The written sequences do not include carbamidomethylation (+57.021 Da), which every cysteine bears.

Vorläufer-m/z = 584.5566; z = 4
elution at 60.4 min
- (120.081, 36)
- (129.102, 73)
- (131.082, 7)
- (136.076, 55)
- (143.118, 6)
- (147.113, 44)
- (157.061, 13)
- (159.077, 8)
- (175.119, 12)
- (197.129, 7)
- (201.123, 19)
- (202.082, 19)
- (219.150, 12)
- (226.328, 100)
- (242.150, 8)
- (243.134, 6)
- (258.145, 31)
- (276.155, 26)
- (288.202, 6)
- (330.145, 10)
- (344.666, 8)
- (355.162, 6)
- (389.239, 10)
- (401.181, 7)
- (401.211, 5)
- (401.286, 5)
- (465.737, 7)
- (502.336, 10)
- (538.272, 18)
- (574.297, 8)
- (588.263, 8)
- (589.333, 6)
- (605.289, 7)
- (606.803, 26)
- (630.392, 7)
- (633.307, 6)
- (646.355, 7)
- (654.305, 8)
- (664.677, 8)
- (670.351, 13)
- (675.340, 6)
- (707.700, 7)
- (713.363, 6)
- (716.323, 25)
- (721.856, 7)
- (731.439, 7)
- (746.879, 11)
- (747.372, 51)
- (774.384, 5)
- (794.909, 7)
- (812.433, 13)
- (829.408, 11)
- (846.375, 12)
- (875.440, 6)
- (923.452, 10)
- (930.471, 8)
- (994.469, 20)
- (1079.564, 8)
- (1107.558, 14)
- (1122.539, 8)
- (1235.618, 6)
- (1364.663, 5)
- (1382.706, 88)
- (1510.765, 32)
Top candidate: ANRPYDEPKLQEYTQTILR
Match probability: 90%
Elemental formula: C103H163N29O33
Precursor error: +0.2 ppm
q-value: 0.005
Protein match: Calretinin (Calb2, P47728)
Position in protein: 143-161
Taxon: Rattus norvegicus
Residues whose order the peaks leave open: A1-E7, P8-Y13
Fragment ions: 175.119 [y1], 288.202 [y2], 401.286 [y3], 502.336 [y4], 630.392 [y5], 731.439 [y6], 846.375 [b7], 136.076 [Imm-Y]

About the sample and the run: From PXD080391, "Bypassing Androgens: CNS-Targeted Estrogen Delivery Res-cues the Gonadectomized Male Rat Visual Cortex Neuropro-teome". The sample comes from Rattus norvegicus. The study asks how androgen deprivation by orchiectomy changes the visual cortex proteome of male Brown Norway rats. It also tests whether brain-targeted estradiol delivery from DHED prodrug eye drops reverses these changes. The discovery comparison is intact (naive) versus orchiectomized rats, n=5 each; a second set compares orchiectomized rats given DHED or vehicle eye drops for 21 days. Experimental condition: strain: Brown Norway; material: visual cortex; treatment: orchiectomy. The proteins underwent trypsin digestion. The instrument used was Orbitrap Exploris 480.